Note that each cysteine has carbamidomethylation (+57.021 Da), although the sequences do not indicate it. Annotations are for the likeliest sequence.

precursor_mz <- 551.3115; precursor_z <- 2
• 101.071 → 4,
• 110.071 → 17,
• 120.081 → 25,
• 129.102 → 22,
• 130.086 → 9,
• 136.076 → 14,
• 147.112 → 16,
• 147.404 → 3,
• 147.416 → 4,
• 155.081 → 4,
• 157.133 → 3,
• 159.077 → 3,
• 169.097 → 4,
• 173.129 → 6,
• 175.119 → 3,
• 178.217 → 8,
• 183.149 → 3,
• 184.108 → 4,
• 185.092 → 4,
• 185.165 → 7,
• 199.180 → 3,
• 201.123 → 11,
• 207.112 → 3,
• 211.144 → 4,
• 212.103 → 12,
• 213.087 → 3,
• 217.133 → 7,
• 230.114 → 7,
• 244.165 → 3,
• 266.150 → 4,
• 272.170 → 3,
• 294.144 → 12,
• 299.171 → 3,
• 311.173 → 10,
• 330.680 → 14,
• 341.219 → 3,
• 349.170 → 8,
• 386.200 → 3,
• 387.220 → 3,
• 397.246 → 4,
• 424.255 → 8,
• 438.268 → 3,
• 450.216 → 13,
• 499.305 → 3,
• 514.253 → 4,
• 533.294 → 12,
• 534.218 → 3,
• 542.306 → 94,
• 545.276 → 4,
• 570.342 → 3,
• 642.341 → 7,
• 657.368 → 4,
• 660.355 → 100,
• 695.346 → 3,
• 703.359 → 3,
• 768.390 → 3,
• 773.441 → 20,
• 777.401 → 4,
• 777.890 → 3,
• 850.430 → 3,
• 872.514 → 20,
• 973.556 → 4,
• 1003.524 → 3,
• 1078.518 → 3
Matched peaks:
y1+ +K 147.112
y3+ +SD 349.170
y4+ +T 450.216
y6+ +PL 660.355
y6++ 330.680
y7+ +L 773.441
y7++ 387.220
y8+ +V 872.514
y9+ +T 973.556
b2+ +QT 230.114
y1-H2O+ 129.102
y1-NH3+ 130.086
y6-H2O+ 642.341
b2-H2O+ 212.103
b2-NH3+ 213.087
b3-H2O+ 311.173
b4-H2O+ 424.255
a1+ 101.071
prec-H2O++ 542.306
int(TV-CO) 173.129
int(LP-CO) 183.149
int(TV) 201.123
int(LP) 211.144
int(PLTSD) 514.253
Top candidate: QTVLPLTSDK
Estimated probability: 99%
Molecular formula: C48H84N12O17
Precursor neutral mass: 1100.608 Da

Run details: Sample details: run type: standard; material: synthetic tryptic peptide pool. For these measurements the instrument was Orbitrap Fusion ETD and fragmentation was done by HCD. Source: synthetic peptides.